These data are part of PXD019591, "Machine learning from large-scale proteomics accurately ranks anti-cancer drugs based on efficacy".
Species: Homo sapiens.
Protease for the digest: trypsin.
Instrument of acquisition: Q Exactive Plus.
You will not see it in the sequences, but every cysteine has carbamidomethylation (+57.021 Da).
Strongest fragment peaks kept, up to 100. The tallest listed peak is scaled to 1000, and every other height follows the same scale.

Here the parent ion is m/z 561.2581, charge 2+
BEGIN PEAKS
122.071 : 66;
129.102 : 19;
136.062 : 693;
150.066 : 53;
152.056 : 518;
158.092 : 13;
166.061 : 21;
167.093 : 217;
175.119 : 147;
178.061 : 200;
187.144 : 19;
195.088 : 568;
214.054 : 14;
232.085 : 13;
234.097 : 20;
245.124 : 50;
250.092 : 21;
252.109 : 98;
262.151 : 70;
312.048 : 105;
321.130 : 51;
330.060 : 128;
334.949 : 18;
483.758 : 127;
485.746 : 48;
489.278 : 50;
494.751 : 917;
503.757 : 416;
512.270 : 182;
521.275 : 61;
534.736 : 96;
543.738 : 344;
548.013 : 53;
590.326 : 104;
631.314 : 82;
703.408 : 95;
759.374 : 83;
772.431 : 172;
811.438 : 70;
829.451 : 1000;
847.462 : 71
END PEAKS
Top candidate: GHGS(ph)LTNISR [confident]
Formula: C42H73N16O18P | Error: -0.9 ppm | Matched intensity: 42% | Backbone bonds with an ion: 7 of 9 | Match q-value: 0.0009 | Order taken from the database: G1-H2, N7-I8
Matched peaks:
829.45 → y8-H3PO4
195.09 → b2
167.09 → a2
512.27 → parent-H3PO4++
772.43 → y7-H3PO4
175.12 → y1
483.76 → y9-H3PO4++
590.33 → y5
252.11 → b3
703.41 → y6
262.15 → y2
321.13 → b4-H3PO4
245.12 → y2-NH3
489.28 → y4
234.10 → b3-H2O
158.09 → y1-NH3